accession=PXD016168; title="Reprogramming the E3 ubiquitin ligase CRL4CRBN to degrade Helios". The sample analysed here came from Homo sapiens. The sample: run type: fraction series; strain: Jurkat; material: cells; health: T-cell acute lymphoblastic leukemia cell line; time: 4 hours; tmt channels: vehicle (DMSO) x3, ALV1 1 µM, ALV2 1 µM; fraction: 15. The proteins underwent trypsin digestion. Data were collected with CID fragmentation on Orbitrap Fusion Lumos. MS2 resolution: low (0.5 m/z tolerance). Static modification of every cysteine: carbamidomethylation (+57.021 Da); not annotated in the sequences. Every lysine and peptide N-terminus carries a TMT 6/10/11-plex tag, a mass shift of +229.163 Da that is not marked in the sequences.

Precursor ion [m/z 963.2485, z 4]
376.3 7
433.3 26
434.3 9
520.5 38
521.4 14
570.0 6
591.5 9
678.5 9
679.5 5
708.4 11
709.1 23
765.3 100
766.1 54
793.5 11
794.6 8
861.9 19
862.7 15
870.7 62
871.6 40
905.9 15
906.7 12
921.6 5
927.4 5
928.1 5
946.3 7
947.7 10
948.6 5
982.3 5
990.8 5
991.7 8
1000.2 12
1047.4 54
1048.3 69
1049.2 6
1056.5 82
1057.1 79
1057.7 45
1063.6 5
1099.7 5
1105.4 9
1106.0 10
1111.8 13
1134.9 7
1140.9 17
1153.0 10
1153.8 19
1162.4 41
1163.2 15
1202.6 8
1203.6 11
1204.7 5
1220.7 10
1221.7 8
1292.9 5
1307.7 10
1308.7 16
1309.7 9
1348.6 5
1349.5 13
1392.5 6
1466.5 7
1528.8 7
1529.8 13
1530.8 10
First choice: HDQIASQEYNIPIATSLPPNYLSFQDSASGK
Confidence: 99%
Next best: none
Modifications: only the fixed ones | Calculated monoisotopic mass: 3848.9627 Da | Bond coverage: 12 of 30
Peak identities:
376.3,y1
433.3,y2
434.3,y2 isotope
520.5,y3
521.4,y3 isotope
570.0,b8++
591.5,y4
678.5,y5
679.5,y5 isotope
708.4,b10++
765.3,b11++
793.5,y6
905.9,b14++
921.6,y7
927.4,y15++
1056.5,y18++ or b17++